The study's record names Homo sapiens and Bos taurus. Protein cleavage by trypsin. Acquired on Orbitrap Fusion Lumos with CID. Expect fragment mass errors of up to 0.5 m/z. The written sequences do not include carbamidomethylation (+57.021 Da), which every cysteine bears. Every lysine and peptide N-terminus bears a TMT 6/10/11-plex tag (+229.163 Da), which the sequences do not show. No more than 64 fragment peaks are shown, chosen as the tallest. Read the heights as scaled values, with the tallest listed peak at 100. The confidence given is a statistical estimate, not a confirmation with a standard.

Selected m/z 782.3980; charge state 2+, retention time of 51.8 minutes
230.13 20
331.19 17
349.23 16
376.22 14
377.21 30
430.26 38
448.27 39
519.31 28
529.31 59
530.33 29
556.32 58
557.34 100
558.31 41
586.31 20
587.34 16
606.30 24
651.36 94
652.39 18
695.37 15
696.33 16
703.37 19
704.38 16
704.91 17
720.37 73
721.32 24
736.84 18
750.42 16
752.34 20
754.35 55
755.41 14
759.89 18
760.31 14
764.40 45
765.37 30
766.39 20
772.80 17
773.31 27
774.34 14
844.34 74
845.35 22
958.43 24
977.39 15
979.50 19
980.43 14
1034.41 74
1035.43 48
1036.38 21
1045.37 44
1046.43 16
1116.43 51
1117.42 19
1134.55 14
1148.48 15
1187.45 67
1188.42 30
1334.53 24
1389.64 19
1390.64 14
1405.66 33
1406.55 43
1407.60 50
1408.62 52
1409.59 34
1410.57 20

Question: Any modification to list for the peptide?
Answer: No, nothing to report.

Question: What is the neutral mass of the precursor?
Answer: By the relation M = (m/z − 1.00728) × 2, M is 1562.781 Da.

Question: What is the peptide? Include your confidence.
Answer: FAASNPCGNIQR
ID confidence: firm

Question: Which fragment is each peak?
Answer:
844.34  y7+
958.43  y8+
1045.37  y9+
1116.43  y10+
1187.45  y11+
377.21  b1+
448.27  b2+
519.31  b3+
606.30  b4+
720.37  b5+
977.39  b7+
1034.41  b8+
1148.48  b9+
1389.64  b11+
430.26  b2-H2O+
703.37  b5-NH3+
349.23  a1+
773.31  precursor-H2O++
721.32  b5+ 13C
845.35  y7+ 13C
1035.43  b8+ 13C
1046.43  y9+ 13C
1117.42  y10+ 13C
1188.42  y11+ 13C
1390.64  b11+ 13C